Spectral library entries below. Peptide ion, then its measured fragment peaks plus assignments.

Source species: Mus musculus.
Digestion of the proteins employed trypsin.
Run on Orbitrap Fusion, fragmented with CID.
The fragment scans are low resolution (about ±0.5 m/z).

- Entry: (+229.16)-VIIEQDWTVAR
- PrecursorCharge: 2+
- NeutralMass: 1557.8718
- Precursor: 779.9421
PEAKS
230.2   14
301.4   8 [a1+]
328.3   4 [y3-NH3+]
329.2   21 [b1+]
334.3   3
376.3   2
427.5   2
442.5   20 [b2+]
527.4   3 [a3+]
529.2   5
555.4   18 [b3+]
561.4   2
562.4   2
577.8   2
611.5   4
614.5   6 [y5-H2O+]
615.4   3
632.4   100 [y5+]
633.5   4 [y5+ M+1]
652.7   3
653.8   3
657.5   2
684.5   17 [b4+]
729.1   7
735.6   3
739.7   3
747.6   4 [y6+]
757.9   4
761.8   3
771.1   6 [parent-H2O++]
812.6   5 [b5+]
822.8   4
875.6   14 [y7+]
884.6   3
909.7   2 [b6-H2O+]
927.6   93 [b6+]
928.6   5 [b6+ M+1]
929.7   3
948.8   11
986.6   3 [y8-H2O+]
998.5   3
1004.7   11 [y8+]
1019.7   3
1026.6   2
1068.1   2
1113.8   6 [b7+]
1117.7   25 [y9+]
1170.7   2
1183.7   2
1196.7   2 [b8-H2O+]
1213.7   2 [y10-NH3+]
1214.9   4 [b8+]
1230.8   36 [y10+]
1231.9   4 [y10+ M+1]
1259.7   3
1296.1   2
1313.9   2 [b9+]
1329.9   3
1385.2   3
1400.9   8
1401.9   6
1403.0   5
1403.9   5
1404.8   8
How sure: 0.99

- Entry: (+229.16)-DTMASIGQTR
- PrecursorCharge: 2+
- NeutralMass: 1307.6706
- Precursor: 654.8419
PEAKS
230.3   20
247.2   6
248.3   7
259.2   14 [y2-NH3+]
263.2   6
273.3   16
345.4   58 [b1+]
369.4   6
376.5   7
402.5   8
409.7   6
427.2   8
444.4   17 [y4-NH3+]
446.3   16 [b2+]
461.5   17 [y4+]
465.2   5
473.3   8
474.5   8
549.4   8 [a3+]
557.6   9
574.6   20 [y5+]
577.5   33 [b3+]
601.6   7
615.8   6
620.5   8 [a4+]
623.2   7
623.9   7
632.9   24
637.3   9
646.1   49 [parent-H2O++]
648.4   39 [b4+]
661.4   18 [y6+]
705.5   6
717.6   26 [b5-H2O+]
732.5   39 [y7+]
735.5   57 [b5+]
749.3   5
819.7   6
820.6   14 [a6+]
830.5   28 [b6-H2O+]
848.4   44 [b6+]
849.4   12 [b6+ M+1]
863.5   28 [y8+]
864.4   5 [y8+ M+1]
905.7   31 [b7+]
919.4   8
922.8   6
950.7   6
964.6   100 [y9+]
965.4   6 [y9+ M+1]
1005.7   6 [a8+]
1015.6   5 [b8-H2O+]
1033.7   30 [b8+]
1061.7   5
1079.6   26
1116.7   7 [b9-H2O+]
1133.7   10
1134.7   28 [b9+]
1150.7   13
1151.7   40
1152.6   36
1153.6   24
1154.7   52
1155.9   7
How sure: 0.99

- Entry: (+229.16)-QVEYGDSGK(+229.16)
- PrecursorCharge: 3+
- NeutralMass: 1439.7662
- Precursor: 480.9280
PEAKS
156.5   3
186.1   5
188.3   5
229.2   4
230.2   100
286.3   5
313.3   7
330.4   3
341.7   3
348.8   3
370.2   2
376.3   11 [y1+]
413.2   3
415.3   3 [y2-H2O+]
417.5   4
433.3   40 [y2+]
434.5   3
436.8   3
447.4   7
461.1   11 [b6++]
463.3   3
466.0   6
466.7   43
467.7   3
470.3   2
471.1   11
471.8   4
475.1   50 [parent-H2O+++]
489.7   2
491.0   20
497.6   4
502.4   6
504.8   9 [b7++]
512.9   5
519.5   3
520.4   15 [y3+]
521.0   6
533.6   21
542.3   64 [y8++]
542.9   10
543.7   5
564.9   3
584.6   4
586.4   9 [b3+]
587.3   3 [b3+ M+1]
597.9   5
606.4   5
616.9   4
618.5   3
620.9   2
624.4   3
626.5   2
633.6   20
634.7   3
635.5   11 [y4+]
642.6   58
643.3   10
643.9   46
649.5   3
656.9   3
669.3   7
674.5   3
675.5   3
731.5   6
How sure: 0.98

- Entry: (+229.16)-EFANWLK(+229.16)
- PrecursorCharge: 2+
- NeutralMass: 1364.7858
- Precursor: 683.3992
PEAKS
230.3   23
299.4   6
331.3   19 [a1+]
359.4   40 [b1+]
376.5   100 [y1+]
377.4   9 [y1+ M+1]
447.4   5
449.9   7
464.5   5
478.3   5 [a2+]
480.1   4
489.5   35 [y2+]
490.5   19
491.5   4
496.5   7
500.3   5
506.4   30 [b2+]
549.5   6 [a3+]
562.9   5
577.5   16 [b3+]
585.1   5
596.8   5
604.7   8
606.5   5
624.5   17
626.3   4
631.1   6
634.4   7
637.5   11
639.2   11
646.4   5
651.7   5
661.9   58
663.6   13 [a4+]
666.3   5
668.8   5
674.9   96
675.7   8
691.5   28 [b4+]
742.4   12
746.7   5
789.6   35 [y4+]
827.6   6
849.6   21 [a5+]
860.6   22 [y5+ or b5-NH3+]
862.6   5
877.5   35 [b5+]
902.6   12
903.5   5
988.6   6
990.7   47 [b6+]
991.5   7 [b6+ M+1]
1007.8   40 [y6+]
1008.7   16 [y6+ M+1]
1118.9   6
1136.9   21
1137.8   6
1190.9   10
1193.8   6
1207.9   16
1208.9   29
1210.0   20
1210.8   34
1211.9   40
How sure: 0.99

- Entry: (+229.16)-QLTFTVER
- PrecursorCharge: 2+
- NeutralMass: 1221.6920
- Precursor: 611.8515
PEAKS
175.2   13 [y1+]
226.1   3
230.3   17
247.2   3
252.3   7
269.2   4
276.3   12
287.2   7 [y2-NH3+]
312.3   3
330.4   10 [a1+]
358.4   44 [b1+]
368.3   6
376.3   4
401.9   4
410.9   4
443.5   5 [a2+]
471.4   23 [b2+]
476.3   5
477.5   3
504.4   6 [y4+]
519.6   4
527.4   5
553.6   3
554.4   3
572.5   16 [b3+]
574.3   3
590.3   100
591.3   14
594.0   5
603.1   45 [parent-H2O++]
605.6   3
622.0   11
632.5   3
636.4   3
651.4   6 [y5+]
679.4   8
701.7   6
704.5   3
710.5   4
718.7   4
719.5   12 [b4+]
747.5   7
752.6   19 [y6+]
767.6   3
779.4   15
790.8   3
802.7   12
820.6   31 [b5+]
847.6   4 [y7-H2O+]
865.6   30 [y7+]
875.7   4
901.7   14 [b6-H2O+]
919.8   26 [b6+]
967.7   3
993.8   15
1020.8   9 [a7+]
1030.9   3
1048.8   60 [b7+]
1049.7   7 [b7+ M+1]
1064.8   11
1065.7   34
1066.6   29
1068.0   12
1068.9   4
How sure: 0.99